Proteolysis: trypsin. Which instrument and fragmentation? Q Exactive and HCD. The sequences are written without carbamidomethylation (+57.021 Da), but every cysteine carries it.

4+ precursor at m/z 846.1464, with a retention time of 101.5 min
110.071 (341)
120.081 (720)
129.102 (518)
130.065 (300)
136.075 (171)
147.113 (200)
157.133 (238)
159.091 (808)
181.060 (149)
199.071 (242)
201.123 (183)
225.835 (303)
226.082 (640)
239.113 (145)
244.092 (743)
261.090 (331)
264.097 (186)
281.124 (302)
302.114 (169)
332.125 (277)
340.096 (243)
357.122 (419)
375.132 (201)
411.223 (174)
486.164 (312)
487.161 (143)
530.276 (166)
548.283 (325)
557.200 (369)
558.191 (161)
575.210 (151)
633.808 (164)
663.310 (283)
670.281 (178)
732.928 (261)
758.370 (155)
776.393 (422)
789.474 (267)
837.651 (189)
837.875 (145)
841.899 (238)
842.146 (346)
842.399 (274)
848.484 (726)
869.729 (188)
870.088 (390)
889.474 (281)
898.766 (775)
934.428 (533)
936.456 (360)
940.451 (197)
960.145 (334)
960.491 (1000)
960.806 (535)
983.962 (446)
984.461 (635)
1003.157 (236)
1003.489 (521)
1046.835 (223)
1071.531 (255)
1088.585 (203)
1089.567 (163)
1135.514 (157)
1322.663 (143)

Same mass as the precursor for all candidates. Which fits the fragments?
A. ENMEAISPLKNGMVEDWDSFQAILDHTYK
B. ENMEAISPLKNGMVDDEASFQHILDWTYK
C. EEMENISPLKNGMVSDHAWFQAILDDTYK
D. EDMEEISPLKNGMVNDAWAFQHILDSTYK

Answer: A, ENMEAISPLKNGMVEDWDSFQAILDHTYK.

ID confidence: 99%
Interpreted peaks:
* 110.071 = imm(H)
* 120.081 = imm(F)
* 129.102 = y1-H2O
* 136.075 = imm(Y)
* 147.113 = y1
* 159.091 = imm(W)
* 201.123 = int(IS)
* 226.082 = b2-H2O
* 239.113 = int(HT)
* 244.092 = b2
* 261.090 = int(ME)
* 302.114 = int(DW)
* 332.125 = int(MEA)
* 357.122 = b3-H2O
* 375.132 = b3
* 411.223 = y3
* 486.164 = b4-H2O
* 530.276 = y4-H2O
* 548.283 = y4
* 557.200 = b5-H2O
* 558.191 = b5-NH3
* 575.210 = b5
* 633.808 = b12-H2O 2+
* 663.310 = y5
* 670.281 = b6-H2O
* 776.393 = y6
* 841.899 = parent-NH3 4+
* 842.146 = parent-NH3 4+ isotope
* 842.399 = parent-NH3 4+ 2nd isotope
* 889.474 = y7
* 898.766 = y23 3+
* 934.428 = y15 2+
* 936.456 = y24 3+
* 960.145 = y25 3+
* 983.962 = y16 2+
* 984.461 = y16 2+ isotope
* 1003.157 = y26 3+
* 1003.489 = y26 3+ isotope
* 1046.835 = y27 3+
* 1088.585 = y9
* 1322.663 = y11